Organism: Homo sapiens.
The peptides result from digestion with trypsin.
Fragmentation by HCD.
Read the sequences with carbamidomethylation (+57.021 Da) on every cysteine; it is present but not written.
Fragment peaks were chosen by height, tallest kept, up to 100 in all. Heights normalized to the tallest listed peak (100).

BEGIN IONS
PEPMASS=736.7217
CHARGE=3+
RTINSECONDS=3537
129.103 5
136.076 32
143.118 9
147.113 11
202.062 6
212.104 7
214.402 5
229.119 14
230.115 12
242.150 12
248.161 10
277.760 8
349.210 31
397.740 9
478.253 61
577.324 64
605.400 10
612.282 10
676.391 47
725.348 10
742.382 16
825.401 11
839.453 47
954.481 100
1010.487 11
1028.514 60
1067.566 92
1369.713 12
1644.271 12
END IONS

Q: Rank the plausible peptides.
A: LQGNSEITQGILDYVVETTK, 99%

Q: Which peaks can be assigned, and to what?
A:
129.103  y1-H2O
136.076  immonium Y
147.113  y1
212.104  int. TQ-H2O
229.119  int. LD
230.115  int. TQ
242.150  b2
248.161  y2
349.210  y3
478.253  y4
577.324  y5
676.391  y6
725.348  b7-NH3
742.382  b7
839.453  y7
954.481  y8
1010.487  b10-H2O
1028.514  b10
1067.566  y9
1369.713  b13

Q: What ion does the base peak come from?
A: What appears at m/z 954.481 is y8, namely the last 8 residues (DYVVETTK), charge 1+.

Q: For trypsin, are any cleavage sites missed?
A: No, none.

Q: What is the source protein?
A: Krev interaction trapped protein 1 (KRIT1, O00522), residues 58 to 77.

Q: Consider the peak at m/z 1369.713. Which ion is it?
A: m/z 1369.713: b13, the first 13 residues (LQGNSEITQGILD), charge 1+.